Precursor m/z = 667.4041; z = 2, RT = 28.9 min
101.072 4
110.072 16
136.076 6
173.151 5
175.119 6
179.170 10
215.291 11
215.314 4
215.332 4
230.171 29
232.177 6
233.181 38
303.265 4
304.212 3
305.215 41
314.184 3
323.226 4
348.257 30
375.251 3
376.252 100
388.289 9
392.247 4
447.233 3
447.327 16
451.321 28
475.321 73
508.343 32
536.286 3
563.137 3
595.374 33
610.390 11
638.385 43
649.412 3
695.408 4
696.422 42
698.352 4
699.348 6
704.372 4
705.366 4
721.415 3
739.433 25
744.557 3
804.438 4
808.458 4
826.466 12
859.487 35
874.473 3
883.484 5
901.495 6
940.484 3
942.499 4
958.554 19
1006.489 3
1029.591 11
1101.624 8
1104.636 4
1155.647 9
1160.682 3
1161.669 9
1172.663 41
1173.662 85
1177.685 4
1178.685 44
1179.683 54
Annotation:
* 451.321 = y1 +K[TMTpro]
* 508.343 = y2 +G
* 595.374 = y3 +S
* 696.422 = y4 +T
* 859.487 = y5 +Y
* 958.554 = y6 +V
* 376.252 = b1 +[TMTpro]-A
* 475.321 = b2 +V
* 638.385 = b3 +Y
* 739.433 = b4 +T
* 826.466 = b5 +S
* 883.484 = b6 +G
* 721.415 = b4-H2O
* 808.458 = b5-H2O
* 348.257 = a1
* 447.327 = a2
* 610.390 = a3
* 136.076 = Imm-Y
* 305.215 = cleaved tag
Ranking:
- [TMTpro]-AVYTSGK[TMTpro] [very strong]
PTMs: a TMTpro tag on the N-terminus and a TMTpro tag on K7
Calculated mass: 1332.7898 Da
Mass error: +2.8 ppm
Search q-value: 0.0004
Protein match: DNA replication licensing factor MCM6 (MCM6, Q14566)
Position in protein: 416-422
Species: Homo sapiens
Neutral mass: 1332.794 Da
Order taken from the database: none

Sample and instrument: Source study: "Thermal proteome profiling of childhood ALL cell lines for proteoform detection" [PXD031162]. Source species: Homo sapiens. Conditions of this sample: material: cells; health: childhood B cell precursor acute lymphoblastic leukemia; extract: soluble protein after heat treatment; fraction: 56. Digestion was done with trypsin. Tandem mass spectra were obtained on Q Exactive HF by means of HCD fragmentation.